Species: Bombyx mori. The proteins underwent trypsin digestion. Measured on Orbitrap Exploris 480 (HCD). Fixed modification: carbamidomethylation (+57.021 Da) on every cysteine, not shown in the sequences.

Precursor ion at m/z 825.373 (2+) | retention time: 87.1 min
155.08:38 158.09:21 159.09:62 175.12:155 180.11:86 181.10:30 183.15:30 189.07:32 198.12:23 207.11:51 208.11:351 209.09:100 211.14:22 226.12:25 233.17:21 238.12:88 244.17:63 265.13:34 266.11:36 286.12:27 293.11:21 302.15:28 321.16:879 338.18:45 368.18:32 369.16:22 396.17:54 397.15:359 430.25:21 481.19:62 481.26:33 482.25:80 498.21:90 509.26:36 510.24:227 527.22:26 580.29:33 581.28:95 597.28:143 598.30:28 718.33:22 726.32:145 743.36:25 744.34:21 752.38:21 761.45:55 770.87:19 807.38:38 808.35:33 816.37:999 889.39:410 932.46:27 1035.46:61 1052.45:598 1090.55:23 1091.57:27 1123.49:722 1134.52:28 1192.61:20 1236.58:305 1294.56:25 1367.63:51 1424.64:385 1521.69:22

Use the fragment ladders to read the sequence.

Charge 2+ and m/z 825.373 put the neutral mass of the precursor at 1648.731 Da.

With water plus a proton (19.018) as the starting point, the y ladder from the C-terminus reads:
y1 175.12: +156.10 = R
y2 338.18: +163.06 = Y
y3 498.21: +160.03 = C(+57.02)
y4 597.28: +99.07 = V
y5 726.32: +129.04 = E
y6 889.39: +163.07 = Y
y7 1052.45: +163.06 = Y
y8 1123.49: +71.04 = A
y9 1236.58: +113.09 = L/I
y11 1424.64: +188.06 = perhaps G + M, or S + T (order unknown)
y12 1521.69: +97.05 = P
Between the last y ion and the whole peptide (MH+): 128.05 = Q

Sequence with mass gaps: QP(188.06 Da)LAYYEVCYR. Leu and Ile weigh the same, so both are written L.

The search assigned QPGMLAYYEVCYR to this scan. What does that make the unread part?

188.06 Da is GM, whose residues add up to 188.062.
Its calculated mass is 1648.738 Da, and the precursor gives 1648.731.

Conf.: 90%
Fragment assignments: 155.08 [internal-PG], 158.09 [y1-NH3], 175.12 [y1], 189.07 [internal-GM], 198.12 [a2], 208.11 [b2-H2O], 209.09 [b2-NH3], 226.12 [b2], 265.13 [b3-H2O], 266.11 [b3-NH3], 286.12 [internal-PGM], 293.11 [internal-YE], 302.15 [internal-GML], 321.16 [y2-NH3], 338.18 [y2], 396.17 [b4-H2O], 397.15 [b4-NH3], 481.19 [y3-NH3], 498.21 [y3], 509.26 [b5-H2O], 510.24 [b5-NH3], 527.22 [internal-AYYE], 580.29 [b6-H2O], 581.28 [b6-NH3], 597.28 [y4], 726.32 [y5], 743.36 [b7-H2O], 744.34 [b7-NH3], 816.37 [precursor-H2O^2], 889.39 [y6], 1035.46 [b9-H2O], 1052.45 [y7], 1123.49 [y8], 1134.52 [b10-H2O], 1236.58 [y9], 1294.56 [b11-H2O], 1424.64 [y11], 1521.69 [y12]